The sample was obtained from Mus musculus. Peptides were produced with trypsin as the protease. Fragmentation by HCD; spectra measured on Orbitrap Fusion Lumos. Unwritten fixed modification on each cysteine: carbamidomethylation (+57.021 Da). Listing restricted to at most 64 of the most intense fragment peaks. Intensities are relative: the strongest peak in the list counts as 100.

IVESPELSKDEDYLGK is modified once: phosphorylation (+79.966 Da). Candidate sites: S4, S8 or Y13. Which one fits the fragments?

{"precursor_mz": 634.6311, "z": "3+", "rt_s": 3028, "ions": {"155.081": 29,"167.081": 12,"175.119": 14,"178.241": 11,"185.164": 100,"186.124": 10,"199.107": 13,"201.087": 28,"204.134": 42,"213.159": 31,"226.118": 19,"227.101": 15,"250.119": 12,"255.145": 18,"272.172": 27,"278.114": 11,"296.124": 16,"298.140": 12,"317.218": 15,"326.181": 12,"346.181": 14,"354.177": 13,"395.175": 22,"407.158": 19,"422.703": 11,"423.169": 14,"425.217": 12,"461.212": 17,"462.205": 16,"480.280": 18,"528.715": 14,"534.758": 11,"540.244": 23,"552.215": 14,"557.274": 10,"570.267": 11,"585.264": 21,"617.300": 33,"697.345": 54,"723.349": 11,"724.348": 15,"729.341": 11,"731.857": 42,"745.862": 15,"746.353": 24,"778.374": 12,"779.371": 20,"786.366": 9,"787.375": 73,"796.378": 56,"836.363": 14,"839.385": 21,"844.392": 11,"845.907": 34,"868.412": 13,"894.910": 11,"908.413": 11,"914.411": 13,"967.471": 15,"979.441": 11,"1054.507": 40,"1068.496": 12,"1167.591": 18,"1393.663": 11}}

Localization to S4 is in line with y12++ at 697.345, y9 at 1054.507 and y10 at 1167.591; localization to S8 is not. There is a fit between y12++ at 697.345, y7 at 839.385 and y9 at 1054.507 and S4, and none between y12++ at 697.345, y7 at 839.385 and y9 at 1054.507 and Y13. The site is S4, and the peptide is written IVES[Phospho]PELSKDEDYLGK.

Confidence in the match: very strong, 99%
Assignments:
a2: 185.164
y2-H2O: 186.124
PE-CO internal: 199.107
y2: 204.134
b2: 213.159
PE internal: 227.101
y3: 317.218
y4: 480.280
y12++: 697.345
y6: 724.348
y13-H3PO4++: 731.857
y14-H3PO4++: 796.378
y14-H2O++: 836.363
y7: 839.385
y15-H3PO4++: 845.907
y15++: 894.910
y8: 967.471
y9: 1054.507
y10: 1167.591
y12: 1393.663